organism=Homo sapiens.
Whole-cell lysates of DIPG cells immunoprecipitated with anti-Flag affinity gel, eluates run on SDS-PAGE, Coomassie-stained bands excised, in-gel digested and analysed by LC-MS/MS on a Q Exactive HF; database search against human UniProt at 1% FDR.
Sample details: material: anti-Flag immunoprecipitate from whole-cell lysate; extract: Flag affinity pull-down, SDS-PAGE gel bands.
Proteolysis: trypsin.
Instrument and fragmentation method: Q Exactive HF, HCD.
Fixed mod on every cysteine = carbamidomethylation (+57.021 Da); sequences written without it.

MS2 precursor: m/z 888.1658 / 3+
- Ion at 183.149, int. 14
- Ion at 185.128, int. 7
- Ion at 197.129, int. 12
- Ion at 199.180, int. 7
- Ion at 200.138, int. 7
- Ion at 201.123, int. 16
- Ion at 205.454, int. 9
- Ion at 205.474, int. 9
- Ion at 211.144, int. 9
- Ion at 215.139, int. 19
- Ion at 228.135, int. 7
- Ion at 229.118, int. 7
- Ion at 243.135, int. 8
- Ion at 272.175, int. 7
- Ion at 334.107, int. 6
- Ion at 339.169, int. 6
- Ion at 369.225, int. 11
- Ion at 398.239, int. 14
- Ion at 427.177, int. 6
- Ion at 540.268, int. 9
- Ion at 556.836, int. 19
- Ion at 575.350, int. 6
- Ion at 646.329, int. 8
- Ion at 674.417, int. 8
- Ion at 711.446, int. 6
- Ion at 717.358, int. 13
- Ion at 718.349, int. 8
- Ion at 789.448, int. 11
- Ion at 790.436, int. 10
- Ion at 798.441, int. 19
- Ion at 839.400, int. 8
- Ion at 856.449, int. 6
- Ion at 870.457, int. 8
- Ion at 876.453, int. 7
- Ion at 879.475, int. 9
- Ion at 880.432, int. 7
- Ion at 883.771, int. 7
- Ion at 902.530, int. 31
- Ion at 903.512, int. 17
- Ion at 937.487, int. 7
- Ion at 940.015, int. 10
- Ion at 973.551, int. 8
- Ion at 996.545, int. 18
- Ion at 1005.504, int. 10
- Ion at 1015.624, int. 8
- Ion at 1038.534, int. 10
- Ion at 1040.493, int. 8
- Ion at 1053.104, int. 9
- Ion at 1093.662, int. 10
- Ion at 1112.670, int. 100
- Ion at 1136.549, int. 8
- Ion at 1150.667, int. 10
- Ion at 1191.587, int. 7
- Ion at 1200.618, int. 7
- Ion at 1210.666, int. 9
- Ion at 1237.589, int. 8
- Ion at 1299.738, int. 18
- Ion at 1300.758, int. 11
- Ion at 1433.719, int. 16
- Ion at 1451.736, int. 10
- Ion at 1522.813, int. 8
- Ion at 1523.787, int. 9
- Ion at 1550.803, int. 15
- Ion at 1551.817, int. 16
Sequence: ELSDLLIENTSLTVPILDVLSSLR and a sodium ion in place of a proton (+21.982 Da), position not fixed by the fragments 0.90
Source protein: Fanconi anemia group D2 protein (FANCD2, Q9BXW9); Residues: 230-253; Species: Homo sapiens
Fragment annotation:
| m/z | ion |
|---|---|
| 575.350 | y5+ |
| 674.417 | y6+ |
| 789.448 | y7+ |
| 902.530 | y8+ |
| 1015.624 | y9+ |
| 1112.670 | y10+ |
| 556.836 | y10++ |
| 940.015 | y17++ |
| 996.545 | y18++ |
| 1053.104 | y19++ |
| 1210.666 | y22++ |
| 243.135 | b2+ |
| 1237.589 | b11+ |
| 1451.736 | b13+ |
| 1550.803 | b14+ |
| 427.177 | b4-H2O+ |
| 540.268 | b5-H2O+ |
| 1433.719 | b13-H2O+ |
| 215.139 | a2+ |
| 183.149 | int PI-CO |
| 197.129 | int VP |
| 201.123 | int LS |
| 211.144 | int PI |
| 229.118 | int DL |
| 1551.817 | b14+ 13C |